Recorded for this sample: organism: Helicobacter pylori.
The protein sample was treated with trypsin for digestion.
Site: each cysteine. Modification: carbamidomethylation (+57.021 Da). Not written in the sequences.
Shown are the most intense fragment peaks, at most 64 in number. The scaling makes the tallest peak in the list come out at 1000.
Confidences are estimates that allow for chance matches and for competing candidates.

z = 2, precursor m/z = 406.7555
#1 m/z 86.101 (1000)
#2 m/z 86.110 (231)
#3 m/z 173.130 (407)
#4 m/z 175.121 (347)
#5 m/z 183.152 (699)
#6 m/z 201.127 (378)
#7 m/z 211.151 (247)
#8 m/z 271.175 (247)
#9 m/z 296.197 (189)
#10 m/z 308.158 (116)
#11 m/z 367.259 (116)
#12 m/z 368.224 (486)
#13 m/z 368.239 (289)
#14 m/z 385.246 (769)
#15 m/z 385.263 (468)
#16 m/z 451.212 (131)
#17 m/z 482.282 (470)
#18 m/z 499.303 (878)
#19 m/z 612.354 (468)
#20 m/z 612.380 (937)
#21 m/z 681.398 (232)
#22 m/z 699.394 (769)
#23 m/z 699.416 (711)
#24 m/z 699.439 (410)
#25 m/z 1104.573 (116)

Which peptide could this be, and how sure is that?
{"LSLNPIR": "very strong"}

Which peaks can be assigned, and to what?
  173.13 a2
  175.12 y1
  201.13 b2
  271.18 y2-NH3
  296.20 b3-H2O
  368.22 y3-NH3
  385.26 y3
  482.28 y4-NH3
  499.30 y4
  612.38 y5
  681.40 y6-H2O
  699.42 y6

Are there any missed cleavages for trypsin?
Missed cleavages: none.

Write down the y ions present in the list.
y1, y3, y4, y5 and y6.

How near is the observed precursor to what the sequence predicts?
The calculated m/z is 406.7531, so the error is +6.0 ppm.

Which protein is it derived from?
Site-2 protease family protein (EC547_02875, A0AB37UZQ0, Helicobacter pylori), residues 50 to 56 (not unique: other genes encoding it, 38).